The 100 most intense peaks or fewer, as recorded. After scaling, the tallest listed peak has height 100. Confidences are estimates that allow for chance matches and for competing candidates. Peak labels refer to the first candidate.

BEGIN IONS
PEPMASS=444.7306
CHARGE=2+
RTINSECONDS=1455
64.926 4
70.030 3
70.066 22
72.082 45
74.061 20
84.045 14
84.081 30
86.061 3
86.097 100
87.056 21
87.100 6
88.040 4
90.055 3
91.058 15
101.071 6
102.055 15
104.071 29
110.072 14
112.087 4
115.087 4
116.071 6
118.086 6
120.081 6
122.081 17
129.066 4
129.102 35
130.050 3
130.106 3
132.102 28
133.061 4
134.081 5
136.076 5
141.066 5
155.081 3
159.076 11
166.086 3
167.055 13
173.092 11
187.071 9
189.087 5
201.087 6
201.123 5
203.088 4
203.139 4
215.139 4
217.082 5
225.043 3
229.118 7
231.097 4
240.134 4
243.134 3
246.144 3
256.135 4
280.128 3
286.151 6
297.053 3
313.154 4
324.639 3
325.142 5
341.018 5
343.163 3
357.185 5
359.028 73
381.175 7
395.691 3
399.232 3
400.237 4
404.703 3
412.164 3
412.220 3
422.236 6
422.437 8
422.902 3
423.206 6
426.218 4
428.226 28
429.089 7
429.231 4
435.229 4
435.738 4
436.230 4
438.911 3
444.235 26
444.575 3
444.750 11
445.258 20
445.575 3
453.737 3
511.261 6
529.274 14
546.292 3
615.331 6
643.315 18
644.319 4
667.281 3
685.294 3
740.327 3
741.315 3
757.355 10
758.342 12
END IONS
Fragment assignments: 132.102 y1 | 246.144 y2 | 286.151 b2 | 357.185 b3 | 428.226 b4 | 529.274 b5 | 643.315 b6 | 757.355 b7 | 229.118 y2-NH3 | 343.163 y3-NH3 | 511.261 b5-H2O | 256.135 b5-H2O²⁺ | 313.154 b6-H2O²⁺ | 740.327 b7-NH3 | 74.061 immonium T | 84.045 immonium E-H2O | 86.097 immonium L/I | 87.056 immonium N | 102.055 immonium E | 112.087 immonium R-NH3 | 87.100 immonium L/I isotope | 429.231 b4 isotope | 644.319 b6 isotope
Possible sequences:
1) REAATNNL	very high
Monoisotopic mass: 887.4461 Da | Bonds covered: 6 of 7 | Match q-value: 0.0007 | Source protein: Serine/threonine-protein phosphatase 2A 65 kDa regulatory subunit A beta isoform (PPP2R1B, P30154) | Residues: 471-478

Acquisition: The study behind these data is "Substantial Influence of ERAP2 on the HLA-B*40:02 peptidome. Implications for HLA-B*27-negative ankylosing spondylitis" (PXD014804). The sample under study is from Homo sapiens. Experimental condition: strain: HMy2.C1R transfected with HLA-B*40:02; material: B lymphoblastoid cells; extract: HLA class I-bound peptides (W6/32 immunoaffinity, acid elution). Digestion: none; peptides measured without protease treatment. The measurements used Q Exactive as the mass spectrometer and HCD for fragmentation.